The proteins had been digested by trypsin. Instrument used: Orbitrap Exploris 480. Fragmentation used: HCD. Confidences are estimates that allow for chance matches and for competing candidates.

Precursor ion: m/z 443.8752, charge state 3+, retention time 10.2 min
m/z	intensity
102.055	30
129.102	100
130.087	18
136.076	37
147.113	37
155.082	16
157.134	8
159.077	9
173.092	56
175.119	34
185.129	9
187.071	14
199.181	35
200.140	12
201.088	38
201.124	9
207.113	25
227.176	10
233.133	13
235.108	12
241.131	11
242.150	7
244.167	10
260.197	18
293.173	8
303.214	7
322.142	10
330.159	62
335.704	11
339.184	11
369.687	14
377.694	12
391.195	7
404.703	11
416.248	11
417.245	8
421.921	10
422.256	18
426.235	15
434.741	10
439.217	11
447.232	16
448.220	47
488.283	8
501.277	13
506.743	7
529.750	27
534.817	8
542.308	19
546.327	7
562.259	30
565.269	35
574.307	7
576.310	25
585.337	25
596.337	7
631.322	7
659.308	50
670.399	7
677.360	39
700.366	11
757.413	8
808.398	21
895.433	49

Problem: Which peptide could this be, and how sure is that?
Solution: AEAYSMTGKTDR [very high]

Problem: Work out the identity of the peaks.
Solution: 102.055 = immonium E; 136.076 = immonium Y; 173.092 = a2; 175.119 = y1; 201.088 = b2; 322.142 = internal-AYS; 339.184 = y6++; 391.195 = y3; 404.703 = y7++; 439.217 = y8-H2O++; 448.220 = y8++; 501.277 = y4-H2O; 529.750 = y9++; 565.269 = y10++; 576.310 = y5; 677.360 = y6; 808.398 = y7; 895.433 = y8

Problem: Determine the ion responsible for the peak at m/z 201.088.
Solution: It is b2 at m/z 201.088: the first 2 residues (AE), charge 1+.

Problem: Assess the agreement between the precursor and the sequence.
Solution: With a calculated m/z of 443.8750, the error comes to +0.5 ppm.